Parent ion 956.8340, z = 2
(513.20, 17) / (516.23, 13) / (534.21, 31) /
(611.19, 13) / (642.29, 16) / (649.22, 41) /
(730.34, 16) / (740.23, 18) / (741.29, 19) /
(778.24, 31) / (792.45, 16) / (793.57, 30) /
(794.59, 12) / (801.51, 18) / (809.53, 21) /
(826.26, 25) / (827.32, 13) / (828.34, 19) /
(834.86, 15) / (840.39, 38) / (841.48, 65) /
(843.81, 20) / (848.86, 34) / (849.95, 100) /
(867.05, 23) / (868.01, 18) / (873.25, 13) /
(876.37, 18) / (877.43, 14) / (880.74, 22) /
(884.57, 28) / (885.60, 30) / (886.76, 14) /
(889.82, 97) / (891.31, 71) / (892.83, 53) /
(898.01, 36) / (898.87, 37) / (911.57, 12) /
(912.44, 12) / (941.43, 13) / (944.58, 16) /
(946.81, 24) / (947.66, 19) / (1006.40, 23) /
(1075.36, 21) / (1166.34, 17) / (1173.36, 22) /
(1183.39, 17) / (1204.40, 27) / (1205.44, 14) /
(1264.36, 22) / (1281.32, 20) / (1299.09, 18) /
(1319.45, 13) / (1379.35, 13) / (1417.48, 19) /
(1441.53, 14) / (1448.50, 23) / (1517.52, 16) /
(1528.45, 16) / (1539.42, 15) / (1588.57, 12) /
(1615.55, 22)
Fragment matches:
513.20 b5-H3PO4
516.23 y4-H2O
534.21 y4
611.19 b5
642.29 b6-H3PO4
649.22 y5
740.23 b6
778.24 y6
834.86 b14-H3PO4++
843.81 y14-H3PO4++
891.31 y7
892.83 y14++
1006.40 y8
1075.36 y9-H3PO4
1166.34 b10-H3PO4
1173.36 y9
1204.40 y10-H3PO4
1205.44 y10-H3PO4 iso1
1264.36 b10
1281.32 b11-H3PO4
1319.45 y11-H3PO4
1379.35 b11
1417.48 y11
1448.50 y12-H3PO4
1528.45 y12-H2O
1539.42 b13-H3PO4
1615.55 y13-H3PO4
Putative peptide: KAS(ph)EDES(ph)DLEDEEEK
Confidence: almost certain, 99%
Also possible: nothing close
Calculated monoisotopic mass: 1911.6548 Da; Precursor mass error: -0.7 ppm; Explained intensity: 40%; Taxon: Mus musculus

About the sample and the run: Sample species: Mus musculus. Mouse dendritic-like JAWS II cells were induced to express GFP-fused Bartonella henselae effector BepD constructs. Phosphoproteomics was used to identify signaling changes, including STAT3 stimulation. Sample details: strain: JAWS II; extract: TiO2 phosphopeptide enrichment. Which instrument? LTQ Orbitrap Elite. MS2 resolution: low (0.5 m/z tolerance).